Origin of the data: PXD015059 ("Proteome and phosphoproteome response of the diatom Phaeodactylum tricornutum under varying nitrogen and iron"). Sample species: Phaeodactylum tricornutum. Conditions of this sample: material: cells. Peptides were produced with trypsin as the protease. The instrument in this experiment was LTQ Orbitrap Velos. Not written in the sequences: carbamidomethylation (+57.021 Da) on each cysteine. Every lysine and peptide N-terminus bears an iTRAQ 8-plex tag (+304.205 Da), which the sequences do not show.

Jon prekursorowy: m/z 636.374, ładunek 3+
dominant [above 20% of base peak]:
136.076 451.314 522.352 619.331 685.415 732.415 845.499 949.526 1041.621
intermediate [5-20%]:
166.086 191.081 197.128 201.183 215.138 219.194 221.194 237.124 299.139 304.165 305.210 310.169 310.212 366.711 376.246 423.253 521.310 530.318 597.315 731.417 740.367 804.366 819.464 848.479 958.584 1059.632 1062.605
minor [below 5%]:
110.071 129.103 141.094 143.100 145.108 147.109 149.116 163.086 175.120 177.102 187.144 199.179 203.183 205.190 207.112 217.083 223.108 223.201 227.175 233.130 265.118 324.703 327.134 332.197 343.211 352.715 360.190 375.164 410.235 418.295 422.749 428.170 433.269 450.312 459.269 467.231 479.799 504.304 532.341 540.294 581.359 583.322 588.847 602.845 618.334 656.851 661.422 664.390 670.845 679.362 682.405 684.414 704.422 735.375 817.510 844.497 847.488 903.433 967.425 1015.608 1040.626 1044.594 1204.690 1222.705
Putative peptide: AGADIILTYYAK
Match confidence: high
Share of listed intensity explained: 70%
Bond coverage: 11 of 11
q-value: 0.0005
Organism: Phaeodactylum tricornutum
Neutral mass: 1906.100 Da
Order not fixed by the main ion series: none
Interpreted peaks:
  136.076 imm. Y
  187.144 internal LT-CO
  197.128 internal LT-H2O
  199.179 internal II-CO
  215.138 internal LT
  227.175 internal II
  237.124 internal TY-CO
  265.118 internal TY
  299.139 internal YY-CO
  305.210 cleaved tag
  327.134 internal YY
  343.211 y3^2
  376.246 b1
  433.269 b2
  451.314 y1
  504.304 b3
  522.352 y2
  619.331 b4
  685.415 y3
  704.422 a5
  732.415 b5
  845.499 b6
  848.479 y4
  949.526 y5
  958.584 b7
  1041.621 b8-H2O
  1044.594 y6-H2O
  1059.632 b8
  1062.605 y6
  1204.690 b9-H2O
  1222.705 b9